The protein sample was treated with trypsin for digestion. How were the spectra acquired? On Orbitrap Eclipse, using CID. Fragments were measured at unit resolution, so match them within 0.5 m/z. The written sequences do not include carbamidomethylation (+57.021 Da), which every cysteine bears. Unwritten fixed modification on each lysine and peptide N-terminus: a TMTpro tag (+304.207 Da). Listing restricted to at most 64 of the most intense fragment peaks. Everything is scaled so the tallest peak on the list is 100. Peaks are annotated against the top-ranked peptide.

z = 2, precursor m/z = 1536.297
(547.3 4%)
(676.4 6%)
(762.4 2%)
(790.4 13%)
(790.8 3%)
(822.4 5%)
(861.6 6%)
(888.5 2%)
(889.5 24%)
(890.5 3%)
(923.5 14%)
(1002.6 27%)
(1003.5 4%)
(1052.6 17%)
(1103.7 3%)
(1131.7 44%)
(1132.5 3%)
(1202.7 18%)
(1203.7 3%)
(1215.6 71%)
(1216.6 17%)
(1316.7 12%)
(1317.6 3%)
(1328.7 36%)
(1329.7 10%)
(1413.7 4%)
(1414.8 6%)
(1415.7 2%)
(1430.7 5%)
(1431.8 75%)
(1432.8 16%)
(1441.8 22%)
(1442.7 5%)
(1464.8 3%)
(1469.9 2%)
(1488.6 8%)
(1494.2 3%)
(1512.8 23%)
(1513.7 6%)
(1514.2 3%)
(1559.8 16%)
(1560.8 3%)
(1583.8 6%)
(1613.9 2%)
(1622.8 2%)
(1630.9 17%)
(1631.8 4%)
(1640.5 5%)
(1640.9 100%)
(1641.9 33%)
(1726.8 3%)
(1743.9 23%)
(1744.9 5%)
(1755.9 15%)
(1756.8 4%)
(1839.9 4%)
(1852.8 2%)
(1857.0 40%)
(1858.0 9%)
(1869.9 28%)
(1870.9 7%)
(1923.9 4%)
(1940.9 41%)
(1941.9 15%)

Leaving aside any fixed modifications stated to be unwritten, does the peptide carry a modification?
No modification to report.

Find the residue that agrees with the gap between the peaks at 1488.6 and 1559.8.
Gap of 71.2 observed, consistent with residue mass 71.0 for alanine (A).

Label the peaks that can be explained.
822.4 y7+, 923.5 y8+ +T, 1052.6 y9+ +E, 1215.6 y10+ +Y, 1328.7 y11+ +I, 1441.8 y12+ +L, 1512.8 y13+ +A, 1583.8 y14+ +A, 1640.9 y15+ +G, 1755.9 y16+ +D, 1869.9 y17+ +N, 1940.9 y18+ +A, 547.3 b2+ +IE, 676.4 b3+ +E, 790.4 b4+ +N, 889.5 b5+ +V, 1002.6 b6+ +L, 1131.7 b7+ +E, 1202.7 b8+ +A, 1316.7 b9+ +N, 1431.8 b10+ +D, 1488.6 b11+ +G, 1559.8 b12+ +A, 1630.9 b13+ +A, 1743.9 b14+ +L, 1857.0 b15+ +I, 1622.8 y15-H2O+, 1923.9 y18-NH3+, 1413.7 b10-H2O+, 1414.8 b10-NH3+, 1613.9 b13-NH3+, 1726.8 b14-NH3+, 1839.9 b15-NH3+, 762.4 a4+, 861.6 a5+, 1103.7 a7+, 890.5 b5+ isotope, 1003.5 b6+ isotope, 1132.5 b7+ isotope, 1203.7 b8+ isotope, 1216.6 y10+ isotope, 1317.6 b9+ isotope, 1329.7 y11+ isotope, 1415.7 b10-NH3+ isotope, 1432.8 b10+ isotope, 1442.7 y12+ isotope, 1513.7 y13+ isotope, 1560.8 b12+ isotope, 1631.8 b13+ isotope, 1641.9 y15+ isotope, 1744.9 b14+ isotope, 1756.8 y16+ isotope, 1858.0 b15+ isotope, 1870.9 y17+ isotope, 1941.9 y18+ isotope

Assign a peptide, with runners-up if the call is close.
IEENVLEANDGAALIYETSYNAVIR
Conf.: 99%

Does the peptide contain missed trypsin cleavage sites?
There are none.

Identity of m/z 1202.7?
Ion b8+ is the peak at m/z 1202.7: the first 8 residues (IEENVLEA), charge 1+.